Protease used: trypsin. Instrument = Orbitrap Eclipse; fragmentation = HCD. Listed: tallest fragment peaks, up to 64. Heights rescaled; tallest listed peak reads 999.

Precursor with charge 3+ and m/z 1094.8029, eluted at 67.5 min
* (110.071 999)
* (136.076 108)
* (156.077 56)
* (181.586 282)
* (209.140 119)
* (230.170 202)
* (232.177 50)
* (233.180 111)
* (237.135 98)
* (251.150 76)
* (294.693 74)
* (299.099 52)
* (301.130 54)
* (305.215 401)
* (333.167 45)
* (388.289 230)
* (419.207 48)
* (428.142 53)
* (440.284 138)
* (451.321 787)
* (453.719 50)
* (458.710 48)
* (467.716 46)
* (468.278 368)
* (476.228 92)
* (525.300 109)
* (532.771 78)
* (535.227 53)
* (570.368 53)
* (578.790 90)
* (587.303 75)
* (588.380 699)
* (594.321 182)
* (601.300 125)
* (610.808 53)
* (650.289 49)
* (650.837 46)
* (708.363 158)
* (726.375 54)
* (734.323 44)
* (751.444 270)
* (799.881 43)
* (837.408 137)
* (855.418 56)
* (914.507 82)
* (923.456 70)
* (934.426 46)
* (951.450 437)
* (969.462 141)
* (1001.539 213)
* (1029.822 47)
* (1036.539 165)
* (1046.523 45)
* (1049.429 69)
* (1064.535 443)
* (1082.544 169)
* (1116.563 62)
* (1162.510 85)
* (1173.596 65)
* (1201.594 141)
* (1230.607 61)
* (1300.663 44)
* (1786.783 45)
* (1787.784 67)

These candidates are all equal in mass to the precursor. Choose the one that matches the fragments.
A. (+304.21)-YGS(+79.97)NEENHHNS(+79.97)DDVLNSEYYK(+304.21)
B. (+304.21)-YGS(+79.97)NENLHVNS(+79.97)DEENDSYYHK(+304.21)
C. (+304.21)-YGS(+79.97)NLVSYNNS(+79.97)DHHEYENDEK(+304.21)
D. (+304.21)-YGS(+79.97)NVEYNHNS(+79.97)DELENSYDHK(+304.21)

Pick B, (+304.21)-YGS(+79.97)NENLHVNS(+79.97)DEENDSYYHK(+304.21). Matched b and y ions stand at 3 for A, 13 for B, 3 for C and 5 for D.

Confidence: 0.99
Assignments: y1 at 451.321, y2 at 588.380, y2 2+ at 294.693, y3 at 751.444, y4 at 914.507, y5 at 1001.539, y6 at 1116.563, y7 at 1230.607, b1 at 468.278, b2 at 525.300, b6 at 1049.429, b7 at 1162.510, b8 2+ at 650.289, y2-H2O at 570.368, y12-H3PO4 at 1786.783, b3-H3PO4 at 594.321, b4-H3PO4 at 708.363, b5-H3PO4 at 837.408, b6-H3PO4 at 951.450, b7-H3PO4 at 1064.535, b8-H3PO4 at 1201.594, b8-H3PO4 2+ at 601.300, b9-H3PO4 at 1300.663, b9-H3PO4 2+ at 650.837, a1 at 440.284, internal HV-CO at 209.140, internal HV at 237.135, internal LH at 251.150, internal YH at 301.130, imm(H) at 110.071, imm(Y) at 136.076, cleaved tag at 305.215, y12-H3PO4 iso1 at 1787.784